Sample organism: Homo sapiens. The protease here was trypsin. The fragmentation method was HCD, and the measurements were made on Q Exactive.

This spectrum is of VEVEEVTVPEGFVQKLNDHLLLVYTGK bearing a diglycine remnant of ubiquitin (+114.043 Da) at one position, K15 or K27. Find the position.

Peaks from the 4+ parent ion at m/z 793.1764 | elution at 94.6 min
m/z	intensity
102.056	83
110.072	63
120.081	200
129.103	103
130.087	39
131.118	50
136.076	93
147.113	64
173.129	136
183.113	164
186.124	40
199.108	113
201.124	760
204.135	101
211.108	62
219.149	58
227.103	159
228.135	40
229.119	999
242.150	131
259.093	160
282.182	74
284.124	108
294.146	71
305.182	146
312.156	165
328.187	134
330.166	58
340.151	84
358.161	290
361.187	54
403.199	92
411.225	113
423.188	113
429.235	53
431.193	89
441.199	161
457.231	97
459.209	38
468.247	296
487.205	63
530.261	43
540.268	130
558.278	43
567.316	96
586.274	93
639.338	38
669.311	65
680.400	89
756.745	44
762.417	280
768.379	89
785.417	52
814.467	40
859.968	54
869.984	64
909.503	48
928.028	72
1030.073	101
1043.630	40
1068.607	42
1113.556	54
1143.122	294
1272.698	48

K15 is the site: VEVEEVTVPEGFVQK(+114.04)LNDHLLLVYTGK. The fragment evidence, y(2) at 204.135, y(3) at 305.182 and y(4) at 468.247, agrees with K15 but not with K27.

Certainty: 99%
Labelled peaks: b(2) 229.119; a(2) 201.124; y(4) 468.247; y(19)(2+) 1143.122; internal EVE 358.161; y(19)(3+) 762.417; immonium F 120.081; internal EVT-H2O 312.156; internal EE 259.093; internal PE 227.103; y(3) 305.182; b(3) 328.187; internal PE-CO 199.108; internal PEG 284.124; y(1)-H2O 129.103; y(17)(2+) 1030.073; y(2) 204.135; b(4) 457.231; y(5) 567.316; b(5) 586.274; immonium Y 136.076; internal PEGF 431.193; y(6) 680.400; b(7)-H2O 768.379; internal EVE-H2O 340.151; immonium E 102.056; y(15)(2+) 928.028; y(14)-NH3(2+) 869.984; y(1) 147.113; immonium H 110.072; internal EVEE 487.205; b(2)-H2O 211.108; internal EVT 330.166; a(4) 429.235; y(11) 1272.698; a(5) 558.278; internal PEGFV 530.261; y(9) 1043.630; y(2)-H2O 186.124; internal VQ 228.135; y(13)(2+) 814.467; y(1)-NH3 130.087; internal EEVT 459.209